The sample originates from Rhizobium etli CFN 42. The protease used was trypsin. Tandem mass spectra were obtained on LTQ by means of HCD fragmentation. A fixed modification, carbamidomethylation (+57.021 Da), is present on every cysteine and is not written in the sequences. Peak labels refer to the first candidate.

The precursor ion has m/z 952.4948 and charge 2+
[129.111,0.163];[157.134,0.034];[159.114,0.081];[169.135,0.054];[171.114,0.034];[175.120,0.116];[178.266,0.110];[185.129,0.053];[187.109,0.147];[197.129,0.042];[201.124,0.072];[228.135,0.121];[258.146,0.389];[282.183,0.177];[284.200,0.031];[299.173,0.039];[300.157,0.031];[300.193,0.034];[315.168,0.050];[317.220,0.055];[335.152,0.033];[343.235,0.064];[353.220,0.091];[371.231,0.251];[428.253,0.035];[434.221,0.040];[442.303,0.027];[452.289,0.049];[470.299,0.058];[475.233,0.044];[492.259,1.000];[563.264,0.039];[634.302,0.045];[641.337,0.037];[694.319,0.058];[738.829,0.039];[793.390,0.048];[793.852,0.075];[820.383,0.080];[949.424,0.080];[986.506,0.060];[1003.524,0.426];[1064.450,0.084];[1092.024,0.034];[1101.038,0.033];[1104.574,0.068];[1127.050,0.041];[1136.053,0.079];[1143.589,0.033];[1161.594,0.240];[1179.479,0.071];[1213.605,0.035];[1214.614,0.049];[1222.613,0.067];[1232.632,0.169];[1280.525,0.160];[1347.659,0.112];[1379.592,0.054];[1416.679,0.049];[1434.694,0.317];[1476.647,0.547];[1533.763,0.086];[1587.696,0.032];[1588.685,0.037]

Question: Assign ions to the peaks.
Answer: 175.120 -> y1, 492.259 -> y4, 694.319 -> y6, 793.390 -> y7, 1003.524 -> y9, 1104.574 -> y10, 1161.594 -> y11, 1232.632 -> y12, 1347.659 -> y13, 1434.694 -> y14, 1533.763 -> y15, 187.109 -> b2, 258.146 -> b3, 371.231 -> b4, 470.299 -> b5, 475.233 -> y4-NH3, 986.506 -> y9-NH3, 1143.589 -> y11-H2O, 1214.614 -> y12-H2O, 1416.679 -> y14-H2O, 353.220 -> b4-H2O, 452.289 -> b5-H2O, 159.114 -> a2, 343.235 -> a4, 442.303 -> a5, 157.134 -> internal AL-CO, 171.114 -> internal VA, 185.129 -> internal AL, 284.200 -> internal VAL

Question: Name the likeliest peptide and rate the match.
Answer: SVALVSDAGTPLVSDPGYR
ID confidence: 0.99
Looks chimeric with: LSVQPVTDDEWAEVCR/2 at m/z 952.45, with 201.124 -> b2, 300.193 -> b3, 335.152 -> y2, 428.253 -> b4, 434.221 -> y3, 563.264 -> y4, 634.302 -> y5, 820.383 -> y6, 949.424 -> y7, 1064.450 -> y8, 1179.479 -> y9, 1280.525 -> y10, 1379.592 -> y11, 1476.647 -> y12